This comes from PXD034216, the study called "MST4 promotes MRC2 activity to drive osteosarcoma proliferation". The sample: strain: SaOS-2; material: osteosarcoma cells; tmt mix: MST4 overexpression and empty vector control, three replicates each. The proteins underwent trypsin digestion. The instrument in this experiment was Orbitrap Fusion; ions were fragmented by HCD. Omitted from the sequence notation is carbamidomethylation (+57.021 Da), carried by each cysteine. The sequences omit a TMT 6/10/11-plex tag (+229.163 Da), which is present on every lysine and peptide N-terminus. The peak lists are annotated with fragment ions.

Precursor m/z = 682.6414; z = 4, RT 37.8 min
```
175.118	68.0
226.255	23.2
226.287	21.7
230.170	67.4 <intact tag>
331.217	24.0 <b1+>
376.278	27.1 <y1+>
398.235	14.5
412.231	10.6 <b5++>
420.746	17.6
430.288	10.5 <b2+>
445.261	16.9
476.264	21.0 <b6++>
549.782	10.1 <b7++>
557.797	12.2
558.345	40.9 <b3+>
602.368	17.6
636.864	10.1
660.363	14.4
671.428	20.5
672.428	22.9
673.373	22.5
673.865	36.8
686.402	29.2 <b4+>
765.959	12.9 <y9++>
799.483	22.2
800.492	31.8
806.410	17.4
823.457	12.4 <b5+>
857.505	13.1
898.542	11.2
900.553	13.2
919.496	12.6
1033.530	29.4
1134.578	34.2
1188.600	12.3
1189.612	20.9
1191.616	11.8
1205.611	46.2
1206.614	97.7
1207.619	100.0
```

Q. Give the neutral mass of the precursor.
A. With 1.00728 as the proton mass, (m/z − 1.00728) × 4 = 2726.536 Da.

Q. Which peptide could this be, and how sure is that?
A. TVQQHQM(+15.99)VNQALKEEIK - near certain

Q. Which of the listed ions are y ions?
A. y1 and y9.

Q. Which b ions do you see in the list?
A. b1, b2, b3, b4, b5, b6 and b7.

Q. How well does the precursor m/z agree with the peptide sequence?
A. Error in ppm: +0.3 (calculated m/z 682.6412).